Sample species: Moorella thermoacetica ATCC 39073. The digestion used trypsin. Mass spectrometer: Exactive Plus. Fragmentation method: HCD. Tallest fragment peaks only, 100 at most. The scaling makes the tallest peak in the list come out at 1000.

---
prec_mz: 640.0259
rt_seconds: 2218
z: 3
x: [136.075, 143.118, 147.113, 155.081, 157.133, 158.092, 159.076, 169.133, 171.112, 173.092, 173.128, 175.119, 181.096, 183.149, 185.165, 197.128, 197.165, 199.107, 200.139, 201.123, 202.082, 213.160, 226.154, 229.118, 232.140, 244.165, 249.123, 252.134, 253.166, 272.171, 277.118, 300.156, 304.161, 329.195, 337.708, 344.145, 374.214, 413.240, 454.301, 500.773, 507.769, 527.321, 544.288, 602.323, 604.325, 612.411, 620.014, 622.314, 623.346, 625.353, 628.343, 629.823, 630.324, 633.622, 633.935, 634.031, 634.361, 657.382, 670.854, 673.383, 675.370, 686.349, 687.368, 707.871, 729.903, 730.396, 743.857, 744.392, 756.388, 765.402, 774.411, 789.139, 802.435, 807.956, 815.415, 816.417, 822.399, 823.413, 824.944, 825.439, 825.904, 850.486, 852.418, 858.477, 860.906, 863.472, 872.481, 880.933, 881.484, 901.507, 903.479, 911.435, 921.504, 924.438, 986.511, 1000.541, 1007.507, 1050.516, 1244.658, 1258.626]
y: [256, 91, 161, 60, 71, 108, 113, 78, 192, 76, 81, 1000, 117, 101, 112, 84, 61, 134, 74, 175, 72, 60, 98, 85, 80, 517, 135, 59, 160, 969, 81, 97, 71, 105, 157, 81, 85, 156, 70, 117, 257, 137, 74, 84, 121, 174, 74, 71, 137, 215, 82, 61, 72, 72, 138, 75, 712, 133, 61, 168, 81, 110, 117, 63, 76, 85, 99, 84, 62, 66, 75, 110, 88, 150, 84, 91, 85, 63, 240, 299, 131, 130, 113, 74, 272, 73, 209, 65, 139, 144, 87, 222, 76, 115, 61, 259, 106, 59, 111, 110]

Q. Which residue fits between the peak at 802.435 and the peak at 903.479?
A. The separation is 101.044, consistent with threonine (T) at residue mass 101.048.

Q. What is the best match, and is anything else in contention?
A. {"LRTFRPFPTEQIKER": "high"}

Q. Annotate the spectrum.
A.
- 158.092: y1-NH3
- 175.119: y1
- 253.166: b2-NH3
- 304.161: y2
- 329.195: b5-NH3^2+
- 337.708: b5^2+
- 500.773: y8^2+
- 527.321: y4-H2O
- 623.346: b10^2+
- 657.382: b5-NH3
- 687.368: b11^2+
- 774.411: y12^2+
- 802.435: y6
- 807.956: b13^2+
- 824.944: y13^2+
- 825.439: y13^2+ isotope
- 863.472: b14-H2O^2+
- 872.481: b14^2+
- 901.507: b7-NH3
- 903.479: y7
- 1000.541: y8
- 1244.658: y10

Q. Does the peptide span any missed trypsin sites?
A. Number missed: 2, directly after R2 and K13.

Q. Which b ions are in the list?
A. b5, b10, b11, b13 and b14.

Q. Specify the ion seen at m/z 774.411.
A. That peak, m/z 774.411, is y12^2+: the last 12 residues (FRPFPTEQIKER), charge 2+.